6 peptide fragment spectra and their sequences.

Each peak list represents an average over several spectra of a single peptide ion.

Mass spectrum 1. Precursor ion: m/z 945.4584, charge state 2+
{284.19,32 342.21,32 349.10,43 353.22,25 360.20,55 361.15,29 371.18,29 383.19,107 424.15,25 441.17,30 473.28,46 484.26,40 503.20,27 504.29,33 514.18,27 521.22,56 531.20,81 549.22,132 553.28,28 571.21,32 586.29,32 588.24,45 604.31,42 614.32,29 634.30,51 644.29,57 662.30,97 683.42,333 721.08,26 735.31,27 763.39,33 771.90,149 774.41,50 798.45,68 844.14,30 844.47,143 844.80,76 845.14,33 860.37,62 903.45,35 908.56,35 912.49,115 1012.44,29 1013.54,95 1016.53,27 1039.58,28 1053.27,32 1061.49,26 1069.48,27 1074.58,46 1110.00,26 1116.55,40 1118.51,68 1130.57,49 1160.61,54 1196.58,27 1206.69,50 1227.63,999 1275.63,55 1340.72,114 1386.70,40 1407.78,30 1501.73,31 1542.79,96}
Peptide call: GMC[+57.0215]SLIPN[+0.9840]LEGISDNIR - 90%
Modifications: carbamidomethylation on C3 and deamidation on N8 | Source protein: Polyphosphate kinase (ppk, P0A7B1) | Residues whose order the peaks leave open: G1-C3, S4-L5, P7-L9, G11-I12, S13-R17
Labelled peaks:
{284.19,32(n/a) 342.21,32(n/a) 349.10,43(b3) 353.22,25(n/a) 360.20,55(n/a) 361.15,29(n/a) 371.18,29(n/a) 383.19,107(n/a) 424.15,25(n/a) 441.17,30(n/a) 473.28,46(n/a) 484.26,40(n/a) 503.20,27(n/a) 504.29,33(n/a) 514.18,27(n/a) 521.22,56(a5) 531.20,81(b5-H2O) 549.22,132(b5) 553.28,28(n/a) 571.21,32(n/a) 586.29,32(y5-H2O) 588.24,45(n/a) 604.31,42(y5) 614.32,29(n/a) 634.30,51(a6) 644.29,57(b6-H2O) 662.30,97(b6) 683.42,333(n/a) 721.08,26(n/a) 735.31,27(n/a) 763.39,33(n/a) 771.90,149(n/a) 774.41,50(y7) 798.45,68(n/a) 844.14,30(n/a) 844.47,143(n/a) 844.80,76(n/a) 845.14,33(n/a) 860.37,62(n/a) 903.45,35(y8) 908.56,35(n/a) 912.49,115(n/a) 1012.44,29(n/a) 1013.54,95(n/a) 1016.53,27(n/a) 1039.58,28(n/a) 1053.27,32(n/a) 1061.49,26(n/a) 1069.48,27(n/a) 1074.58,46(n/a) 1110.00,26(n/a) 1116.55,40(n/a) 1118.51,68(n/a) 1130.57,49(n/a) 1160.61,54(n/a) 1196.58,27(n/a) 1206.69,50(n/a) 1227.63,999(n/a) 1275.63,55(n/a) 1340.72,114(n/a) 1386.70,40(n/a) 1407.78,30(n/a) 1501.73,31(n/a) 1542.79,96(n/a)}

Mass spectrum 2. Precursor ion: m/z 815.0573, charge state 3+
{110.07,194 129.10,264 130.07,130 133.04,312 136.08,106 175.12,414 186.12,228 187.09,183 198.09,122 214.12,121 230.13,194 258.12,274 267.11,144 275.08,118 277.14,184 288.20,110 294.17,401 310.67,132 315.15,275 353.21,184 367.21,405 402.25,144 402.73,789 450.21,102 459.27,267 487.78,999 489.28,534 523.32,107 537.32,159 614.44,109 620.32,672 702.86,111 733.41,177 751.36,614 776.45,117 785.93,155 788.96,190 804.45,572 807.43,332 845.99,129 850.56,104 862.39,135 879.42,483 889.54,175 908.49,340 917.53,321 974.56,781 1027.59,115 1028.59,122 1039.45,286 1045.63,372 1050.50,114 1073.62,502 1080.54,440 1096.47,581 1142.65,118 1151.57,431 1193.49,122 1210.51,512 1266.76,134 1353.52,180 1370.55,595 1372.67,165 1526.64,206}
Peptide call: HRPQTLALGVC[+57.0215]NGC[+57.0215]QMMSNLR - 99%
Modifications: carbamidomethylation on C11 and carbamidomethylation on C14 | Source protein: Phosphoribosylformylglycinamidine synthase (purL, P15254) | Residues whose order the peaks leave open: H1-R2, P3-T5
Labelled peaks:
{110.07,194(imm(H)) 129.10,264(n/a) 130.07,130(n/a) 133.04,312(imm(C(cam))) 136.08,106(n/a) 175.12,414(y1) 186.12,228(n/a) 187.09,183(n/a) 198.09,122(n/a) 214.12,121(n/a) 230.13,194(n/a) 258.12,274(n/a) 267.11,144(n/a) 275.08,118(int. C[+57.0215]N) 277.14,184(b2-NH3) 288.20,110(y2) 294.17,401(b2) 310.67,132(b5^2+) 315.15,275(n/a) 353.21,184(n/a) 367.21,405(b6^2+) 402.25,144(y3) 402.73,789(b7^2+) 450.21,102(n/a) 459.27,267(b8^2+) 487.78,999(b9^2+) 489.28,534(y4) 523.32,107(n/a) 537.32,159(b10^2+) 614.44,109(n/a) 620.32,672(n/a) 702.86,111(b13^2+) 733.41,177(b6) 751.36,614(y6) 776.45,117(a7) 785.93,155(n/a) 788.96,190(n/a) 804.45,572(b7) 807.43,332(n/a) 845.99,129(n/a) 850.56,104(n/a) 862.39,135(y7-NH3) 879.42,483(y7) 889.54,175(a8) 908.49,340(n/a) 917.53,321(b8) 974.56,781(b9) 1027.59,115(n/a) 1028.59,122(n/a) 1039.45,286(y8) 1045.63,372(a10) 1050.50,114(n/a) 1073.62,502(b10) 1080.54,440(n/a) 1096.47,581(y9) 1142.65,118(n/a) 1151.57,431(n/a) 1193.49,122(y10-NH3) 1210.51,512(y10) 1266.76,134(n/a) 1353.52,180(y11-NH3) 1370.55,595(y11) 1372.67,165(n/a) 1526.64,206(y13)}

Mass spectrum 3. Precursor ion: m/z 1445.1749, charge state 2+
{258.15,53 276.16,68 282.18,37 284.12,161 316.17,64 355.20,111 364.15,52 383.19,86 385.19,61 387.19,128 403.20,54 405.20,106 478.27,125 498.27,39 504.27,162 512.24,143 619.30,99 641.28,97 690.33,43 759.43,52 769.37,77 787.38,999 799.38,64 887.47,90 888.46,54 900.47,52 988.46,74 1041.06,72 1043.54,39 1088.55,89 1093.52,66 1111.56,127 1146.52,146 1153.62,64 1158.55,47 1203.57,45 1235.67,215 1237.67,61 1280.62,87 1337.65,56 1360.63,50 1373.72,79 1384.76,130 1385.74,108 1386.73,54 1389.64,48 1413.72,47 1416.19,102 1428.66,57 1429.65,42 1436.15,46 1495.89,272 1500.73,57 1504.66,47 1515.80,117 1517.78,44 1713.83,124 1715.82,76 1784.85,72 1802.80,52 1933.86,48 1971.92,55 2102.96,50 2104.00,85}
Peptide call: GIPAFSIYGHDVQDADDTSIPADVEEK - 99%
Modifications: none | Source protein: L-fucose isomerase (fucI, P69922) | Residues whose order the peaks leave open: G1-H10, V12-Q13, A15-D16, T18-S19, E26-K27
Labelled peaks:
{258.15,53(y2-H2O) 276.16,68(y2) 282.18,37(int. IPA) 284.12,161(int. PAD) 316.17,64(int. PAF) 355.20,111(n/a) 364.15,52(n/a) 383.19,86(int. PADV) 385.19,61(n/a) 387.19,128(y3-H2O) 403.20,54(int. PAFS) 405.20,106(y3) 478.27,125(n/a) 498.27,39(n/a) 504.27,162(y4) 512.24,143(int. PADVE) 619.30,99(y5) 641.28,97(int. PADVEE) 690.33,43(y6) 759.43,52(n/a) 769.37,77(y7-H2O) 787.38,999(y7) 799.38,64(n/a) 887.47,90(n/a) 888.46,54(b9-H2O) 900.47,52(y8) 988.46,74(n/a) 1041.06,72(n/a) 1043.54,39(b10) 1088.55,89(y10) 1093.52,66(n/a) 1111.56,127(n/a) 1146.52,146(n/a) 1153.62,64(n/a) 1158.55,47(b11) 1203.57,45(y11) 1235.67,215(n/a) 1237.67,61(n/a) 1280.62,87(n/a) 1337.65,56(n/a) 1360.63,50(n/a) 1373.72,79(n/a) 1384.76,130(n/a) 1385.74,108(n/a) 1386.73,54(n/a) 1389.64,48(y13) 1413.72,47(n/a) 1416.19,102(n/a) 1428.66,57(n/a) 1429.65,42(n/a) 1436.15,46(precursor-H2O^2+) 1495.89,272(n/a) 1500.73,57(b14) 1504.66,47(y14) 1515.80,117(n/a) 1517.78,44(n/a) 1713.83,124(n/a) 1715.82,76(n/a) 1784.85,72(n/a) 1802.80,52(n/a) 1933.86,48(n/a) 1971.92,55(n/a) 2102.96,50(b20) 2104.00,85(b20 M+1)}

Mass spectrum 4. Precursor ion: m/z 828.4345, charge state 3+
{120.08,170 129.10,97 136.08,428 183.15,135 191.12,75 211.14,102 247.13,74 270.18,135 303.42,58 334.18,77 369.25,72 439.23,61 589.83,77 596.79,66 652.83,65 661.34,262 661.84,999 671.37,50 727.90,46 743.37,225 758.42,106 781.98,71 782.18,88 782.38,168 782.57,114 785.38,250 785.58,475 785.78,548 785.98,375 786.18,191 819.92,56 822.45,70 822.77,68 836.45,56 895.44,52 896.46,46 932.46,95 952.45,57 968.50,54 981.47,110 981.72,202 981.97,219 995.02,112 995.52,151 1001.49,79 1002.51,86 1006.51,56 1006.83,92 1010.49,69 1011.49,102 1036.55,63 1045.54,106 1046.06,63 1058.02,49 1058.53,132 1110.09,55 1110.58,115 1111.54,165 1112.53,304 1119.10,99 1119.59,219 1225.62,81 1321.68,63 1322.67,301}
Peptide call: GVLVLVDGVRQGTDTGHLNGTFLD - 90%
Modifications: none | Residues whose order the peaks leave open: G1-L3, V6-G20, L23-D24
Labelled peaks:
{120.08,170(imm(F)) 129.10,97(a2) 136.08,428(n/a) 183.15,135(n/a) 191.12,75(n/a) 211.14,102(n/a) 247.13,74(y2) 270.18,135(b3) 303.42,58(n/a) 334.18,77(n/a) 369.25,72(b4) 439.23,61(n/a) 589.83,77(n/a) 596.79,66(n/a) 652.83,65(n/a) 661.34,262(n/a) 661.84,999(n/a) 671.37,50(n/a) 727.90,46(n/a) 743.37,225(n/a) 758.42,106(n/a) 781.98,71(n/a) 782.18,88(n/a) 782.38,168(n/a) 782.57,114(n/a) 785.38,250(n/a) 785.58,475(n/a) 785.78,548(n/a) 785.98,375(n/a) 786.18,191(n/a) 819.92,56(n/a) 822.45,70(n/a) 822.77,68(precursor-NH3^3+) 836.45,56(n/a) 895.44,52(n/a) 896.46,46(n/a) 932.46,95(n/a) 952.45,57(n/a) 968.50,54(n/a) 981.47,110(n/a) 981.72,202(n/a) 981.97,219(n/a) 995.02,112(b20^2+) 995.52,151(b20^2+ M+1) 1001.49,79(y19^2+) 1002.51,86(n/a) 1006.51,56(n/a) 1006.83,92(n/a) 1010.49,69(n/a) 1011.49,102(n/a) 1036.55,63(b21-H2O^2+) 1045.54,106(b21^2+) 1046.06,63(b21^2+ M+1) 1058.02,49(y20^2+) 1058.53,132(n/a) 1110.09,55(b22-H2O^2+) 1110.58,115(b22-NH3^2+) 1111.54,165(n/a) 1112.53,304(n/a) 1119.10,99(b22^2+) 1119.59,219(b22^2+ M+1) 1225.62,81(n/a) 1321.68,63(n/a) 1322.67,301(n/a)}

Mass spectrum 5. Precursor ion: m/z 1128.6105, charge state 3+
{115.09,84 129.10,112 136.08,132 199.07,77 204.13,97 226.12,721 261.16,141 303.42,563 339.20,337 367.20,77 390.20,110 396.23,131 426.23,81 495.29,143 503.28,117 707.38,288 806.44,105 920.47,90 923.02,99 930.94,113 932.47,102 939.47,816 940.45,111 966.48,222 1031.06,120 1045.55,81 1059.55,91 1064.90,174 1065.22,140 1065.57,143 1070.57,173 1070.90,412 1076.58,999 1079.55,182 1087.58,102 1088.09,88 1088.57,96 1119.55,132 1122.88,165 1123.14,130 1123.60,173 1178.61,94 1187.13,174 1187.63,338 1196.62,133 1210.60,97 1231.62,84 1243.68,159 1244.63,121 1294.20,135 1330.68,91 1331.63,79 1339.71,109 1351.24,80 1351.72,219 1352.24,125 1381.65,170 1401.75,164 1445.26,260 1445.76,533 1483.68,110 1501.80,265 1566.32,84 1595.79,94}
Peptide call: GVPQLSTNTIQALTDVQSVELLRGPQGTLYGK - 90%
Modifications: none | Residues whose order the peaks leave open: G1-Q4, T14-D15, V16-L22, G24-L29, G31-K32
Labelled peaks:
{115.09,84(n/a) 129.10,112(a2) 136.08,132(imm(Y)) 199.07,77(n/a) 204.13,97(y2) 226.12,721(n/a) 261.16,141(n/a) 303.42,563(n/a) 339.20,337(int. PQL) 367.20,77(y3) 390.20,110(n/a) 396.23,131(n/a) 426.23,81(int. PQLS) 495.29,143(b5) 503.28,117(n/a) 707.38,288(y13-H2O^2+) 806.44,105(n/a) 920.47,90(y9) 923.02,99(y17^2+) 930.94,113(n/a) 932.47,102(n/a) 939.47,816(n/a) 940.45,111(n/a) 966.48,222(n/a) 1031.06,120(y19^2+) 1045.55,81(n/a) 1059.55,91(y10-NH3) 1064.90,174(n/a) 1065.22,140(n/a) 1065.57,143(n/a) 1070.57,173(n/a) 1070.90,412(n/a) 1076.58,999(y10) 1079.55,182(n/a) 1087.58,102(y20^2+) 1088.09,88(y20^2+ M+1) 1088.57,96(n/a) 1119.55,132(n/a) 1122.88,165(n/a) 1123.14,130(y21^2+) 1123.60,173(n/a) 1178.61,94(y22-NH3^2+) 1187.13,174(y22^2+) 1187.63,338(y22^2+ M+1) 1196.62,133(n/a) 1210.60,97(b12) 1231.62,84(n/a) 1243.68,159(y23^2+) 1244.63,121(n/a) 1294.20,135(y24^2+) 1330.68,91(n/a) 1331.63,79(n/a) 1339.71,109(n/a) 1351.24,80(y25^2+) 1351.72,219(y25^2+ M+1) 1352.24,125(y25^2+ M+2) 1381.65,170(n/a) 1401.75,164(y26^2+) 1445.26,260(y27^2+) 1445.76,533(y27^2+ M+1) 1483.68,110(n/a) 1501.80,265(y28^2+) 1566.32,84(n/a) 1595.79,94(n/a)}

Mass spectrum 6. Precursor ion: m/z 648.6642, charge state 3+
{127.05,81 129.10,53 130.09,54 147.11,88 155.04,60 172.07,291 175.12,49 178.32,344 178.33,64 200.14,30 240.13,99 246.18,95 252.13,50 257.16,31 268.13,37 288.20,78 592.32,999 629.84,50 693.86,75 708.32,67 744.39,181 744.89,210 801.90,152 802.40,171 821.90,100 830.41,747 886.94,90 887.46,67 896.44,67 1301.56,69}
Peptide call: GNIGDTQNSIRGEENIVK - 90%
Modifications: none | Source protein: Protein TraG (traG, P33790) | Residues whose order the peaks leave open: G1-N2, N8-I16
Labelled peaks:
{127.05,81(n/a) 129.10,53(y1-H2O) 130.09,54(y1-NH3) 147.11,88(y1) 155.04,60(b2-NH3) 172.07,291(b2) 175.12,49(n/a) 178.32,344(n/a) 178.33,64(n/a) 200.14,30(n/a) 240.13,99(n/a) 246.18,95(y2) 252.13,50(n/a) 257.16,31(a3) 268.13,37(b3-NH3) 288.20,78(n/a) 592.32,999(n/a) 629.84,50(y11^2+) 693.86,75(y12^2+) 708.32,67(n/a) 744.39,181(y13^2+) 744.89,210(y13^2+ M+1) 801.90,152(y14^2+) 802.40,171(y14^2+ M+1) 821.90,100(y15-NH3^2+) 830.41,747(y15^2+) 886.94,90(y16^2+) 887.46,67(y16^2+ M+1) 896.44,67(n/a) 1301.56,69(n/a)}

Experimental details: The specimen is from Escherichia coli. The spectra were recorded with HCD fragmentation.